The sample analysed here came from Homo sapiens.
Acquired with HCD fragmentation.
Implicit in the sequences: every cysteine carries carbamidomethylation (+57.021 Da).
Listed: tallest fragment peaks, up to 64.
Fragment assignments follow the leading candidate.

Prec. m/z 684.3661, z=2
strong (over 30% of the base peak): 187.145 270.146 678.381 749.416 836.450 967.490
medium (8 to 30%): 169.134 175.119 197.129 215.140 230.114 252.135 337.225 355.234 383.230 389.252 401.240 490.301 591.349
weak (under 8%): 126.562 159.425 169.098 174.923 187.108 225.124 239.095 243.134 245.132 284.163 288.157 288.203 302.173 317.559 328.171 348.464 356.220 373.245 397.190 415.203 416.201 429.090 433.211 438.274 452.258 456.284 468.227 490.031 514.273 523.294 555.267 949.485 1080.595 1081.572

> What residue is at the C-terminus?
That is arginine (R).

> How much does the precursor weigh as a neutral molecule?
1366.718 Da, where the mass equals 2 times (m/z − 1.00728).

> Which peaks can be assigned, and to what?
967.49 is y9, 836.45 is y8, 678.38 is y6, 270.15 is b3-H2O, 187.15 is internal TI-CO, 749.42 is y7, 215.14 is internal TI, 383.23 is b4-H2O, 401.24 is b4, 591.35 is y5, 197.13 is internal TI-H2O, 389.25 is y3, 490.30 is y4, 175.12 is y1, 373.25 is a4, 514.27 is b5-H2O, 949.49 is y9-H2O, 284.16 is internal STI-H2O, 302.17 is internal STI, 245.13 is internal IM, 433.21 is internal STIM, 288.16 is b3, 187.11 is b2, 288.20 is y2, 169.10 is b2-H2O

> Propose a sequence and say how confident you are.
- VSTIMSASTTTLR (prob. 99%)

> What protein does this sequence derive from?
Tubulin gamma-2 chain (TUBG2, Q9NRH3), residues 232 to 244 (shared; other genes: 1).

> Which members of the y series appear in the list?
y1, y2, y3, y4, y5, y6, y7, y8 and y9.

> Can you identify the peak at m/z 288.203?
Ion: y2. m/z: 288.203. Corresponds to the last 2 residues (LR), charge 1+.

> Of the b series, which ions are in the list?
b2, b3 and b4.